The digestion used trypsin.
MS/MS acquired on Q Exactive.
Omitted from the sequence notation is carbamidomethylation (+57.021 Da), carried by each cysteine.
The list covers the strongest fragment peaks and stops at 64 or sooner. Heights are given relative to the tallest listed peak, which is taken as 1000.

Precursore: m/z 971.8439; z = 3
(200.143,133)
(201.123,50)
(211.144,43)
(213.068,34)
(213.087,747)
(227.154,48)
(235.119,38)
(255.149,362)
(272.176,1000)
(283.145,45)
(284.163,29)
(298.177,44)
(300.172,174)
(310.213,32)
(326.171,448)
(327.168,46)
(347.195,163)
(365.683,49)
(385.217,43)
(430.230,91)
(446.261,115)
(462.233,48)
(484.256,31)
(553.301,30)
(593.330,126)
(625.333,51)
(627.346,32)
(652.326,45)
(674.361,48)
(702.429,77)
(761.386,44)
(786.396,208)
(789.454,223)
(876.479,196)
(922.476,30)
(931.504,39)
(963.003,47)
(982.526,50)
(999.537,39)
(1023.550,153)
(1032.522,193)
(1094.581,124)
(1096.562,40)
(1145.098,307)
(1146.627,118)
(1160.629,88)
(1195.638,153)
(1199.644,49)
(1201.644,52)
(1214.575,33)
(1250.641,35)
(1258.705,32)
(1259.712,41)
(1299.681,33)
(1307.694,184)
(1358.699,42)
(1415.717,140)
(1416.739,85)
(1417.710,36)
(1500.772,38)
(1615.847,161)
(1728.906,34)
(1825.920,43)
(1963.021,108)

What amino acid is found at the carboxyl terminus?
Lysine, K.

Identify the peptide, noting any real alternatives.
WIPDLPGATPHLSLGYTAFSPVFVAEK, very high, 99%

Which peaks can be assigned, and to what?
272.176: a2, 213.087: internal PD, 326.171: internal IPD, 1145.098: y22++, 789.454: y7, 876.479: y8, 1307.694: y25++, 300.172: b2, 347.195: y3, 1615.847: y15, 1023.550: y9, 1195.638: y11, 1415.717: y13, 593.330: y5, 1094.581: y10, 446.261: y4, 1963.021: y18, 430.230: y8-NH3++, 1201.644: y23++, 625.333: b5, 201.123: internal LS, 327.168: internal PGAT, 761.386: b7-H2O, 211.144: internal IP, 1358.699: y12, 1096.562: y21++, 235.119: internal PH, 1250.641: y24-NH3++, 1728.906: y16, 284.163: internal SPV

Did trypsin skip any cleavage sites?
Zero.

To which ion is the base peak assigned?
m/z 272.176, ion a2, the first 2 residues (WI), charge 1+, minus CO.

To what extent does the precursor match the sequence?
Against the calculated m/z of 971.8444, the error is -0.5 ppm.

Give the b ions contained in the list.
b2 and b5.